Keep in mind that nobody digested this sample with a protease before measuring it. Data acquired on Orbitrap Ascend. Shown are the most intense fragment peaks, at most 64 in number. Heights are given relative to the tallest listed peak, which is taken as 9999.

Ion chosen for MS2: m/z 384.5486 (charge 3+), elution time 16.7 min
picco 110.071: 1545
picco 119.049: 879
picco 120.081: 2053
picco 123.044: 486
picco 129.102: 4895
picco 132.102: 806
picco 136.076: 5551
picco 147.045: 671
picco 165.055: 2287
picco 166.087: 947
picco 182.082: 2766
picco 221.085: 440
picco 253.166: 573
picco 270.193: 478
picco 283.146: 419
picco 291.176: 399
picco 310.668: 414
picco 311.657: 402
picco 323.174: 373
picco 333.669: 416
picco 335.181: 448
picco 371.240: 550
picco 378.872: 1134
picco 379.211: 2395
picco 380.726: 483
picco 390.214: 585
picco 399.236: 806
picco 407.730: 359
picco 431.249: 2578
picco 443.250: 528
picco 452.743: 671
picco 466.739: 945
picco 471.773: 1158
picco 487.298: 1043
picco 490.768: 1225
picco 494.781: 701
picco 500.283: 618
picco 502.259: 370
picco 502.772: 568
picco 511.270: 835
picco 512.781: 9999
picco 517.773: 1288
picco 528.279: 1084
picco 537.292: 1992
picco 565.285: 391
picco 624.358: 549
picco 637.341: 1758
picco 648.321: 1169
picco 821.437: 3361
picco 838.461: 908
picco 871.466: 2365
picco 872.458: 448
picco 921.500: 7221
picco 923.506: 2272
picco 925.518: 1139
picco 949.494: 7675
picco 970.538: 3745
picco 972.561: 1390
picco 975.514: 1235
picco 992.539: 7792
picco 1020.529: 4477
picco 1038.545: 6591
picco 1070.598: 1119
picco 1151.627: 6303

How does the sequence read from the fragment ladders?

The 3+ precursor ion, m/z 384.5486, has neutral mass 1150.624 Da.

y series from the C-terminal end, starting value H2O + H+ (19.018):
y1 132.102: +113.084 = L/I
y? 487.298: +355.196 = a gap of unknown composition
y? 624.358: +137.060 = H
y? 1038.545: +414.187 = a gap of unknown composition
How far from the last y ion to MH+? 113.09 = L/I

b ladder as read from the N-terminus, with a proton (1.007) as the base:
b2 270.193: +269.186 = a gap consistent with L/I + R
b3 399.236: +129.043 = E
b4 528.279: +129.043 = E
b6 821.437: +293.158 = a gap consistent with H + R
b7 949.494: +128.057 = Q
b8 1020.529: +71.035 = A
Difference between MH+ less water and the last b ion: 113.09 = L/I

From b 270.193, y 1038.545 and the neutral mass: 156.10 = R
From b 821.437, y 487.298 and the neutral mass: 156.10 = R

Record: peptide IREEHRQAL, matched; mass 1150.621 Da, calculated. The mass differences alone cannot distinguish L from I.

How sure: very high
Matched peaks: 132.10 [y1+]; 487.30 [y4+]; 624.36 [y5+]; 1038.55 [y8+]; 270.19 [b2+]; 399.24 [b3+]; 528.28 [b4+]; 821.44 [b6+]; 949.49 [b7+]; 1020.53 [b8+]; 253.17 [b2-NH3+]; 466.74 [b7-NH3++]; 502.26 [b8-NH3++]; 371.24 [a3+]; 500.28 [a4+]; 921.50 [a7+]; 992.54 [a8+]; 378.87 [parent-NH3+++]; 1151.63 [parent+]; 110.07 [Imm-H]